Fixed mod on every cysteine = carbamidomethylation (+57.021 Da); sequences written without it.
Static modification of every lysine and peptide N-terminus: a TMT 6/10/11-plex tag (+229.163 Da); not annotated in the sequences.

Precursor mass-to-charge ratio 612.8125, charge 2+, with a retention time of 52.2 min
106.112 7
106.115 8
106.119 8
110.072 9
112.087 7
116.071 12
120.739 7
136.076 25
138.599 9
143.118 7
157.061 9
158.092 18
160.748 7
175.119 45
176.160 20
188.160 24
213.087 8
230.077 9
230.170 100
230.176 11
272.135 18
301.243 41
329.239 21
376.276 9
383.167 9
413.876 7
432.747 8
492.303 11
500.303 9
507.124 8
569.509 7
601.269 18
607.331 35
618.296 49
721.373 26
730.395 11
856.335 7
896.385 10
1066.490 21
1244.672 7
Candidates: {"VYDNSQNR": "98%"}
Mass error: +0.6 ppm
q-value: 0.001
Source protein: DNA topoisomerase 2 (Top2, P15348)
Organism: Drosophila melanogaster
Observed mass: 1223.610 Da
Specificity: one end was not made by the enzyme
Residues the ladder does not order: S5-N7
Peak assignments: intact tag (230.17), y5 (618.30), y1 (175.12), a1 (301.24), b3 (607.33), b4 (721.37), imm(Y) (136.08), b1 (329.24), y5-NH3 (601.27), y1-NH3 (158.09), y2-NH3 (272.14), b2 (492.30), y7 (896.39), internal DN (230.08), imm(R-NH3) (112.09)

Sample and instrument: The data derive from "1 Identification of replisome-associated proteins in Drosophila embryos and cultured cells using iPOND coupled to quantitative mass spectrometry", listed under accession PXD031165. The origin of the sample is Drosophila melanogaster. Digestion of the proteins employed trypsin. Peptides were fragmented with HCD.